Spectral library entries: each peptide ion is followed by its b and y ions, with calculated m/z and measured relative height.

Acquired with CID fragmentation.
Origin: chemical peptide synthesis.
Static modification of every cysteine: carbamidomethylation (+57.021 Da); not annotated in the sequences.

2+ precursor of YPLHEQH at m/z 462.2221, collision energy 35
156.077	24	y1
261.123	18	b2
275.622	10	y4^2
284.135	7	y2
332.164	30	y5^2
374.207	9	b3
380.690	100	y6^2
413.178	21	y3
511.266	10	b4
550.237	47	y4
640.309	22	b5
663.321	42	y5
760.374	15	y6
768.367	32	b6

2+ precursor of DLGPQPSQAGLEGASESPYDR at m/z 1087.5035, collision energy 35
511.251	10	b5
550.262	23	y4
608.304	2	b6
612.281	2	y11^2
637.294	40	y5
695.336	2	b7
740.339	1	y14^2
766.337	9	y6
783.855	6	y15^2
823.394	8	b8
832.382	18	y16^2
853.369	26	y7
894.432	13	b9
896.411	2	y17^2
924.406	5	y8
944.937	36	y18^2
951.453	8	b10
973.448	100	y19^2
981.427	43	y9
1029.990	21	y20^2
1064.537	17	b11
1110.470	6	y10
1193.580	20	b12
1223.554	2	y11
1250.601	1	b13
1280.575	28	y12
1321.638	16	b14
1351.612	32	y13
1408.670	4	b15
1479.671	9	y14
1537.713	14	b16
1566.703	3	y15
1624.745	18	b17
1663.756	75	y16
1884.861	2	b19

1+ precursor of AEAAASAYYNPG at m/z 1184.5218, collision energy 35
572.267	5	b7
613.262	4	y5
735.331	18	b8
771.331	2	y7
842.368	2	y8
898.394	32	b9
913.405	1	y9
984.442	6	y10
1012.437	100	b10
1109.490	6	b11

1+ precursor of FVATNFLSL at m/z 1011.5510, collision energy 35
318.181	5	b3
332.218	1	y3
479.286	6	y4
533.272	10	b5
593.329	11	y5
680.340	36	b6
694.377	31	y6
765.414	49	y7
793.424	100	b7
864.483	11	y8
880.456	48	b8

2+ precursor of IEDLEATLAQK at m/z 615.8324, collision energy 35
243.134	23	b2
275.171	5	y2
346.208	22	y3
358.161	28	b3
459.293	22	y4
471.245	17	b4
559.290	4	y10^2
560.340	33	y5
600.288	27	b5
631.377	62	y6
671.325	16	b6
760.420	62	y7
772.372	12	b7
873.504	19	y8
885.456	14	b8
956.494	8	b9
988.531	100	y9
1084.552	10	b10
1117.573	10	y10

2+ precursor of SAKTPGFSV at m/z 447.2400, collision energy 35
159.076	23	b2
205.118	22	y2
287.171	4	b3
345.184	2	b7^2
352.187	1	y3
368.205	3	y7^2
388.219	40	b4
403.724	2	y8^2
506.261	14	y5
542.293	2	b6
607.309	8	y6
689.362	30	b7
735.404	100	y7
776.394	14	b8
806.441	1	y8

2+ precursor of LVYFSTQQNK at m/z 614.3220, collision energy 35
213.160	14	b2
261.156	5	y2
376.223	17	b3
389.214	7	y3
426.714	2	y7^2
508.246	100	y8^2
517.273	7	y4
523.292	12	b4
557.780	5	y9^2
705.353	41	y6
711.371	4	b6
839.430	5	b7
852.421	37	y7
967.488	7	b8
1015.484	55	y8
1081.531	11	b9

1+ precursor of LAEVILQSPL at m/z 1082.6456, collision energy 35
413.239	4	b4
526.324	12	b5
557.329	4	y5
639.408	19	b6
670.413	4	y6
767.466	27	b7
769.482	1	y7
854.498	100	b8
898.524	1	y8
951.551	4	b9

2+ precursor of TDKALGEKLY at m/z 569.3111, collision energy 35
182.081	11	y1
217.082	5	b2
295.165	17	y2
345.177	9	b3
358.185	2	b7^2
361.708	5	y6^2
416.214	21	b4
422.232	4	b8^2
423.260	17	y3
461.274	77	y8^2
478.774	100	b9^2
518.787	9	y9^2
529.298	34	b5
552.303	10	y4
586.320	4	b6
609.324	41	y5
715.362	21	b7
722.408	35	y6
793.445	33	y7
843.457	36	b8
921.540	7	y8
956.541	16	b9

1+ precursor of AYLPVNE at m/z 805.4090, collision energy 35
262.103	6	y2
458.225	100	y4
544.313	8	b5
571.309	17	y5
658.356	8	b6